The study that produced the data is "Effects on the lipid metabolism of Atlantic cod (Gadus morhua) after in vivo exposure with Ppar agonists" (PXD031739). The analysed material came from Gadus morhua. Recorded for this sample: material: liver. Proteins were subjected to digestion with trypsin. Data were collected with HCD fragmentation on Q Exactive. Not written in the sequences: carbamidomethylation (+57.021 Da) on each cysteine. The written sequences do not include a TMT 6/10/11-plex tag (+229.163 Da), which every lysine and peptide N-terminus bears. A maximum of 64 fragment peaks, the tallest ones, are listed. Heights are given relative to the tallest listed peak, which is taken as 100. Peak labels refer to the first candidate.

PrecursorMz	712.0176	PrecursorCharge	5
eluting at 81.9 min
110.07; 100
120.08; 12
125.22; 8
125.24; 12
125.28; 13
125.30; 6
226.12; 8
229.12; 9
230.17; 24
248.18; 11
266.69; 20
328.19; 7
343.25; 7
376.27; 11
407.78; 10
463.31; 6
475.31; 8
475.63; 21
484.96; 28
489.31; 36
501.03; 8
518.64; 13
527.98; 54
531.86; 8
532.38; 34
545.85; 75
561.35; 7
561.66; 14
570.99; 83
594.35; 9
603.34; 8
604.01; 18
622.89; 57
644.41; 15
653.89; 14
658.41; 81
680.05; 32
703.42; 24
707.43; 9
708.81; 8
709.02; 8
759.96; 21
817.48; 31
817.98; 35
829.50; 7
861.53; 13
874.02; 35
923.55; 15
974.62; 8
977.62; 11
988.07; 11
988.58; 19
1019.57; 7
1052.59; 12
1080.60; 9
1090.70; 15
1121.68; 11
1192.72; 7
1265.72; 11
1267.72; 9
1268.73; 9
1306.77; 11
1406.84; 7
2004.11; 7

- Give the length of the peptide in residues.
  Peptide length = 26 residues.

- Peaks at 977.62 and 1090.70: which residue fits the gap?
  Between the peaks lies a gap of 113.08, matching leucine or isoleucine (L/I), for which the residue mass is 113.08.

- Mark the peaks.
  y2	532.38
y2++	266.69
y5	861.53
y6	974.62
y7	1121.68
y7++	561.35
y8	1192.72
y9	1306.77
y9++	653.89
y10++	703.42
y11++	759.96
y12++	817.48
y13++	874.02
y14++	923.55
y15++	988.07
y16++	1052.59
b4++	407.78
b5	977.62
b5++	489.31
b6	1090.70
b6++	545.85
b8++	622.89
b9++	658.41
b10+++	484.96
b11+++	527.98
b12+++	570.99
b13+++	604.01
b15++	1019.57
b15+++	680.05
int PGA	226.12
int EV	229.12
int VLD	328.19
imm H	110.07
imm F	120.08
whole tag	230.17
y12++ isotope	817.98
y15++ isotope	988.58

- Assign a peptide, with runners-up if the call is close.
  KVGAYLPGAHEEVLDIVNAFILTDKR [98%]

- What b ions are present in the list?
  b4, b5, b6, b8, b9, b10, b11, b12, b13 and b15.

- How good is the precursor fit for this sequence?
  Taking 712.0159 as the calculated m/z, the error equals +2.3 ppm.

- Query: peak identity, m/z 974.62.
  The ion y6 gives the peak at m/z 974.62; it corresponds to the last 6 residues (ILTDKR), charge 1+.